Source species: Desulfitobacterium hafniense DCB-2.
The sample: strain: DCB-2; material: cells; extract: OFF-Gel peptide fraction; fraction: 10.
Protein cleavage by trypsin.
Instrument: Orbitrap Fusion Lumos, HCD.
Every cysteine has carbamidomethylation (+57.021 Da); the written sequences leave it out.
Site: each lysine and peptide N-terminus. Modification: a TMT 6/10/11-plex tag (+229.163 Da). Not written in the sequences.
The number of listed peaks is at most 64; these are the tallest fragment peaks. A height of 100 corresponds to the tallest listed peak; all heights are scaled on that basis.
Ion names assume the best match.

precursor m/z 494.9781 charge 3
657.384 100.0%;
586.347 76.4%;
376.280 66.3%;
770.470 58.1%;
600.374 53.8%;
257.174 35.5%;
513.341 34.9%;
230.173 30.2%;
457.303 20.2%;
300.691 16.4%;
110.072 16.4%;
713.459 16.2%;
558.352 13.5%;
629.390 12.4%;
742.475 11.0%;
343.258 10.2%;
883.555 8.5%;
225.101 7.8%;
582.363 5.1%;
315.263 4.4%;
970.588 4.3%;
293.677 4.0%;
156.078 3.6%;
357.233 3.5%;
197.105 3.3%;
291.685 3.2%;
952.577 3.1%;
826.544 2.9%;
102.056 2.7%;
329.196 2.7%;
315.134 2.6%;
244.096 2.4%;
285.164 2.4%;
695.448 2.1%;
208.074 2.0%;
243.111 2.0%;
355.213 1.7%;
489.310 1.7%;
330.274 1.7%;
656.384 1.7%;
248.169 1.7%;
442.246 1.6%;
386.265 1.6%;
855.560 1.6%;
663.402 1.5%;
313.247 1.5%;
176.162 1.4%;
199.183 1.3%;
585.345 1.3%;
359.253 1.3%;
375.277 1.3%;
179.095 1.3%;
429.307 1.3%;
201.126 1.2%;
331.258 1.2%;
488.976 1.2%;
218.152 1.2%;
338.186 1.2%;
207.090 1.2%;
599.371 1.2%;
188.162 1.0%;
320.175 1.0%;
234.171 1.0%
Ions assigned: y1 +K = 376.280, y2 +H = 513.341, y2 2+ = 257.174, y3 +S = 600.374, y3 2+ = 300.691, y4 +L = 713.459, y4 2+ = 357.233, y5 +L = 826.544, b1 +I = 343.258, b2 +N = 457.303, b3 +E = 586.347, b4 +A = 657.384, b5 +L = 770.470, b6 +L = 883.555, b7 +S = 970.588, y1-NH3 = 359.253, y3-H2O = 582.363, y3-H2O 2+ = 291.685, y4-H2O = 695.448, b7-H2O = 952.577, a1 = 315.263, a2 = 429.307, a3 = 558.352, a4 = 629.390, a5 = 742.475, a6 = 855.560, p-H2O 3+ = 488.976, SH-CO internal = 197.105, LS internal = 201.126, SH-H2O internal = 207.090, SH internal = 225.101, NE internal = 244.096, NEA internal = 315.134, LSH-H2O internal = 320.175, LSH internal = 338.186, immonium E = 102.056, immonium H = 110.072, whole tag = 230.173, p-H2O 3+ 13C = 489.310
Proposed peptide: INEALLSHK
Estimated confidence: very high
Molecular formula: C61[13C]8H117N15[15N]2O18 | Theoretical neutral mass: 1481.8972 Da | Precursor error: +10.3 ppm | Cleavages seen: 8 of 8 | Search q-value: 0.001 | Source protein: Probable glycine dehydrogenase (decarboxylating) subunit 1 (gcvPA, B8FT31) | Organism: Desulfitobacterium hafniense | Order not fixed by the main ion series: none